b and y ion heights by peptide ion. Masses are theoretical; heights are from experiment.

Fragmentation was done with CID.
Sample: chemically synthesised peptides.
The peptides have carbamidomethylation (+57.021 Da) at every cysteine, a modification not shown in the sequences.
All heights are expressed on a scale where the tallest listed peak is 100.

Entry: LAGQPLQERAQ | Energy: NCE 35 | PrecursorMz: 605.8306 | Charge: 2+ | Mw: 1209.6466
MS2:
185.128 [5] "b2"
242.150 [2] "b3"
370.208 [19] "b4"
374.215 [5] "y3"
421.230 [21] "y7++"
467.261 [1] "b5"
485.259 [3] "y8++"
497.277 [2] "b9++"
503.257 [11] "y4"
513.770 [12] "y9++"
532.796 [7] "b10++"
549.289 [11] "y10++"
580.345 [6] "b6"
631.316 [9] "y5"
708.404 [5] "b7"
744.400 [5] "y6"
837.446 [3] "b8"
841.453 [100] "y7"
993.548 [2] "b9"
1026.533 [5] "y9"
1064.585 [5] "b10"
//

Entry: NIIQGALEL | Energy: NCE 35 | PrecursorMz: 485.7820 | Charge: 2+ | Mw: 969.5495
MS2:
228.134 [10] "b2"
261.145 [13] "y2"
341.218 [23] "b3"
374.229 [69] "y3"
445.266 [9] "y4"
469.277 [44] "b4"
502.287 [26] "y5"
526.298 [3] "b5"
597.336 [100] "b6"
630.346 [34] "y6"
710.420 [40] "b7"
743.430 [11] "y7"
839.462 [93] "b8"
856.514 [5] "y8"
//

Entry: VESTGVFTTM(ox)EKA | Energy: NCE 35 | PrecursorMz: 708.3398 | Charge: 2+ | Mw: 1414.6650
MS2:
218.150 [2] "y2"
229.118 [9] "b2"
316.150 [5] "b3"
347.193 [3] "y3"
348.665 [2] "y6++"
417.198 [2] "b4"
422.199 [3] "y7++"
474.219 [8] "b5"
494.228 [15] "y4"
500.244 [3] "y9++"
550.768 [4] "y10++"
573.288 [27] "b6"
594.284 [30] "y11++"
595.276 [37] "y5"
658.806 [10] "y12++"
663.816 [10] "b12++"
696.323 [32] "y6"
720.356 [6] "b7"
821.404 [7] "b8"
843.392 [100] "y7"
922.452 [6] "b9"
942.460 [18] "y8"
999.482 [31] "y9"
1069.487 [4] "b10"
1100.529 [20] "y10"
1187.561 [39] "y11"
1198.530 [7] "b11"
//

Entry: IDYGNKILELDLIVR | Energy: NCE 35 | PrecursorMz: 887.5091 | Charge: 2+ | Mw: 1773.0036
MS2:
274.187 [2] "y2"
387.271 [4] "y3"
392.182 [1] "b3"
500.355 [26] "y4"
563.246 [4] "b5"
580.322 [2] "b10++"
606.390 [3] "y10++"
615.382 [9] "y5"
637.835 [1] "b11++"
663.411 [1] "y11++"
691.341 [7] "b6"
691.922 [5] "y12++"
728.466 [18] "y6"
773.454 [100] "y13++"
804.425 [19] "b7"
830.967 [9] "y14++"
857.509 [25] "y7"
917.509 [5] "b8"
970.593 [63] "y8"
1046.552 [7] "b9"
1083.677 [47] "y9"
1159.636 [4] "b10"
1211.772 [8] "y10"
1274.663 [11] "b11"
1325.815 [3] "y11"
1382.837 [3] "y12"
1387.747 [3] "b12"
1500.831 [3] "b13"
1599.899 [3] "b14"
//